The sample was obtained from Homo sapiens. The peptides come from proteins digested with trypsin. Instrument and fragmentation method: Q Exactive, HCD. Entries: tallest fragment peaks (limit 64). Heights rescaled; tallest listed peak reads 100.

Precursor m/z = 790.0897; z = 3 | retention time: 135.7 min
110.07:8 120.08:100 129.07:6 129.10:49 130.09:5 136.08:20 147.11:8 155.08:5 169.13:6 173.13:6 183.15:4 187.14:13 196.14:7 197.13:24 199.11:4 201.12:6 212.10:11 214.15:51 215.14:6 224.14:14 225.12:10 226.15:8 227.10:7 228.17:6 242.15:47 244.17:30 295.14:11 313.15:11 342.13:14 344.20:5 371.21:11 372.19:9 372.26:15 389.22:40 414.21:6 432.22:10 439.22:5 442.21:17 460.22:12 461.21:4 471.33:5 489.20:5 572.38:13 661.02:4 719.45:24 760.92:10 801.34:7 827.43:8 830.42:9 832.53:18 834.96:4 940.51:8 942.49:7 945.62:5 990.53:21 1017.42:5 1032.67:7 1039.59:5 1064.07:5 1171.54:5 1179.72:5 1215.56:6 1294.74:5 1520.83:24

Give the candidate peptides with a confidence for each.
1) QLFPGGTFPEDFSILFTVKPK 99%

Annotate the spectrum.
120.08 imm(F), 129.10 y1-H2O, 130.09 y1-NH3, 147.11 y1, 155.08 int(PG), 173.13 int(SI-CO), 199.11 int(PE-CO), 201.12 int(SI), 212.10 int(PGG), 214.15 a2, 224.14 b2-H2O, 225.12 b2-NH3, 226.15 y2-H2O, 227.10 int(PE), 228.17 int(VK), 242.15 b2, 244.17 y2, 313.15 int(PGGT), 342.13 int(PED), 371.21 b3-H2O, 372.19 b3-NH3, 372.26 y3, 389.22 b3, 460.22 int(PGGTF), 471.33 y4, 489.20 int(FPED), 572.38 y5, 719.45 y6, 760.92 y13²⁺, 830.42 b8-H2O, 832.53 y7, 990.53 y18²⁺, 1064.07 y19²⁺, 1171.54 b11-H2O, 1179.72 y10, 1294.74 y11, 1520.83 y13
Further peaks fit a co-eluting peptide: VNHLYSDLSDALVIFQLYEK (3+, m/z 789.75): 439.22 y3, 827.43 y6, 940.51 y7, 1215.56 b11